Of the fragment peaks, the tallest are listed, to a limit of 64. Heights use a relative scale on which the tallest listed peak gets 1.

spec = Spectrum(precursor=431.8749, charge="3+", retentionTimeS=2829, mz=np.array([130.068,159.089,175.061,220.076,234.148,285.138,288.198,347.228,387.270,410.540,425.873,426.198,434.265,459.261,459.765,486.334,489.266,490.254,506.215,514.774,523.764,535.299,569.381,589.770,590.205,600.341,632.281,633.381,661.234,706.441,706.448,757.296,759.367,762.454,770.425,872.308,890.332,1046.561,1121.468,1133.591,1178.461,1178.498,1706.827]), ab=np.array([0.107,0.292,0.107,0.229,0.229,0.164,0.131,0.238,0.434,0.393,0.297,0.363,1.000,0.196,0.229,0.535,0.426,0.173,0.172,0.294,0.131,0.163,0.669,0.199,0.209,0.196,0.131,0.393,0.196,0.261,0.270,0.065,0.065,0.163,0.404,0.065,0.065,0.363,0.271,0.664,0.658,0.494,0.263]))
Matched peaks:
288.20,y2 +LR
387.27,y3 +V
486.33,y4 +V
633.38,y5 +M[+15.9949]
770.43,y6 +H
459.26,y7 2+ +F
1046.56,y8 +E
1133.59,y9 +S
661.23,b5
514.77,y8-H2O 2+
220.08,a2
410.54,p-CH4SO 3+
425.87,p-H2O 3+
426.20,p-NH3 3+
459.77,y7 2+ isotope
Leading candidate: C[+57.0215]SEFHM[+15.9949]VVLR [high, 99%]
Theoretical neutral mass: 1292.6006 Da | Backbone bonds with an ion: 8 of 9 | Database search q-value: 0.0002 | From protein: PDZ domain-containing protein (D915_003559, A0A4E0RDX9) | Protein positions: 163-172 | Precursor neutral mass: 1292.603 Da | Residues the ladder does not order: L9-R10

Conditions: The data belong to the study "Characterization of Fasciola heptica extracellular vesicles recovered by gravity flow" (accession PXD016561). Species sampled: Fasciola hepatica. The study characterises the protein cargo of extracellular vesicles released in vitro by adult Fasciola hepatica and isolated by a gravity flow dialysis method, comparing it with vesicles from differential centrifugation, and tests their immunomodulatory effects on murine dendritic cells. The deposited data are a shotgun proteomics identification of the gravity-flow vesicles. The sample: material: extracellular vesicles from excretory-secretory products; time: adult stage, 5 h culture; extract: gravity flow dialysis isolation. For digestion, trypsin was used.